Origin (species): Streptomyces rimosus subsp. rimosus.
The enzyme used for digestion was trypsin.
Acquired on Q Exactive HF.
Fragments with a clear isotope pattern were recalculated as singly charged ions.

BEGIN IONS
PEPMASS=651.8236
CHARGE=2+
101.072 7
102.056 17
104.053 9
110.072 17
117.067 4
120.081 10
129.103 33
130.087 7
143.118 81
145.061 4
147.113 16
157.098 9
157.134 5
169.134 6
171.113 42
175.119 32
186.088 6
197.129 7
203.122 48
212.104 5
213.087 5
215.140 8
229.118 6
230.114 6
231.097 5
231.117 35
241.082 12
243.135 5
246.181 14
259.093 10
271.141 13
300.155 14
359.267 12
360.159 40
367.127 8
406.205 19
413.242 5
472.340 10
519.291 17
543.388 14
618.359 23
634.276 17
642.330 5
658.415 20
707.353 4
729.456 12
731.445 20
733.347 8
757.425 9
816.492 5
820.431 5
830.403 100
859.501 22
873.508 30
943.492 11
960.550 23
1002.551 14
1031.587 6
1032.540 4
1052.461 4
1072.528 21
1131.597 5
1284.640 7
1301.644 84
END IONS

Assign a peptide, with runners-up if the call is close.
#1 MVELPVGASEDR (prob. 99%)

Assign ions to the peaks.
m/z 102.06: E immonium
m/z 104.05: M immonium
m/z 175.12: y1
m/z 203.12: a2
m/z 231.12: b2
m/z 360.16: b3
m/z 634.28: y6
m/z 733.35: y7
m/z 830.40: y8
m/z 943.49: y9
m/z 1072.53: y10